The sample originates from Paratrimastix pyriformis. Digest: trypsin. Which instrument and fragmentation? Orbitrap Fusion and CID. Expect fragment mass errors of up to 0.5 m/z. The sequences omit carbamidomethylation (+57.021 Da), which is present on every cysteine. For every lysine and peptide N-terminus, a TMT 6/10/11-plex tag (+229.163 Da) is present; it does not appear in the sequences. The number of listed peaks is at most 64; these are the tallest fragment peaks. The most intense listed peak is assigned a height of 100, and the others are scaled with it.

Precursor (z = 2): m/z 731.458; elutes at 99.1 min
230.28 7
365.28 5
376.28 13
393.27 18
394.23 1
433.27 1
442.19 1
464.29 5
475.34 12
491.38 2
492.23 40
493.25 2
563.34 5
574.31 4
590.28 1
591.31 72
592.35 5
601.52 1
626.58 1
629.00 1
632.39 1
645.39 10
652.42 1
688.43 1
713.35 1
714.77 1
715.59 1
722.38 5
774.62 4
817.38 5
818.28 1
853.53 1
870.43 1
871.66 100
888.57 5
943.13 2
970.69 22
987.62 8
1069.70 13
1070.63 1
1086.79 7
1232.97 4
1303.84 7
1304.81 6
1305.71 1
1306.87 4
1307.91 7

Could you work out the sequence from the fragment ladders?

Neutral precursor mass: 1460.901 Da, from m/z 731.458 at charge 2+.

Series: y; read from: C-terminus; start: water plus a proton (19.018):
y1 376.28: +357.26 = K(+229.16)
y2 475.34: +99.06 = V
y3 574.31: +98.97 = V
y4 645.39: +71.08 = A
y5 774.62: +129.23 = E
y6 871.66: +97.04 = P
y7 970.69: +99.03 = V
y8 1069.70: +99.01 = V
Difference between MH+ and the last y ion: 392.21 = Y with the terminal +229.16

Beginning at a proton (1.007), read the b ions from the N-terminus:
b1 393.27: +392.26 = Y with the terminal +229.16
b2 492.23: +98.96 = V
b3 591.31: +99.08 = V
b4 688.43: +97.12 = P
b5 817.38: +128.95 = E
b6 888.57: +71.19 = A
b7 987.62: +99.05 = V
b8 1086.79: +99.17 = V
Delta (MH+ - H2O - last b): 357.11 = K(+229.16)

The peptide comes out as YVVPEAVVK, calculated mass 1460.901 Da.

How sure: firm
Peaks accounted for: 376.28 -> y1; 475.34 -> y2; 574.31 -> y3; 645.39 -> y4; 774.62 -> y5; 871.66 -> y6; 970.69 -> y7; 1069.70 -> y8; 393.27 -> b1; 492.23 -> b2; 591.31 -> b3; 688.43 -> b4; 817.38 -> b5; 888.57 -> b6; 987.62 -> b7; 1086.79 -> b8; 365.28 -> a1; 464.29 -> a2; 563.34 -> a3; 722.38 -> prec-H2O 2+; 394.23 -> b1 iso1; 493.25 -> b2 iso1; 592.35 -> b3 iso1; 818.28 -> b5 iso1; 1070.63 -> y8 iso1